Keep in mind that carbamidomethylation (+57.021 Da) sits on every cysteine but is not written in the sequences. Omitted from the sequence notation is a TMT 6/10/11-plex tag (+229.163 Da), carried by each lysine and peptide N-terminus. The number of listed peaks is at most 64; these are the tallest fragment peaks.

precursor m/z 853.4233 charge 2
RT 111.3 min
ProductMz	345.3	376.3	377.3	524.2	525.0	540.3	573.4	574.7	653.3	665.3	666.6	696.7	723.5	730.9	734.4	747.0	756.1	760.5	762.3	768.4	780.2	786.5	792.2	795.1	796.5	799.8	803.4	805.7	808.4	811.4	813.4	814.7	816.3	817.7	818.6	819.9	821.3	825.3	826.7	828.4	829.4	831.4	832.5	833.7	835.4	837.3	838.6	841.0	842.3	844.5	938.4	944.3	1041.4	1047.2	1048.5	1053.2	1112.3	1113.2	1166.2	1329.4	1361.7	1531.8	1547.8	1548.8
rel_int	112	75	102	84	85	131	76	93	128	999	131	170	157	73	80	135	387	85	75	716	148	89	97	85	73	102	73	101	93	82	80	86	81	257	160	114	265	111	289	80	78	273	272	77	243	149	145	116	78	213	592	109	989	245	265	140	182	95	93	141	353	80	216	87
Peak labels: {"y6": 665.3, "y7": 780.2, "y8": 837.3, "y9": 938.4, "y10": 1053.2, "y11": 1166.2, "y12": 1329.4, "b1": 377.3, "b2": 540.3, "b3": 653.3, "b4": 768.4, "b7": 1041.4, "b8": 1112.3, "b12": 1531.8, "y7-H2O": 762.3, "p-H2O²⁺": 844.5, "b8 isotope": 1113.2}
Proposed peptide: FYLDTGDASNFAR
Reliability: 99%
Theoretical neutral mass: 1704.8310 Da
Precursor mass error: +0.6 ppm
Bonds covered: 9 of 12
Protein: Pancreatic triacylglycerol lipase (PNLIP, P16233)
Location: 342-354
Protein's organism: Homo sapiens
Residues whose order the peaks leave open: S9-A12

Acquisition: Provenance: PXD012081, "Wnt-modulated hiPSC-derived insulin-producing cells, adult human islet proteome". The sample was prepared from Homo sapiens. Sample details: run type: fraction series; material: hiPSC-derived pancreatic endocrine cells and adult pancreatic islets (mixed in TMT pool); extract: basic pH reversed-phase peptide fraction. Digestion of the proteins employed trypsin. The spectra come from Orbitrap Fusion, and fragmentation was by CID. The fragment scans are low resolution (about ±0.5 m/z).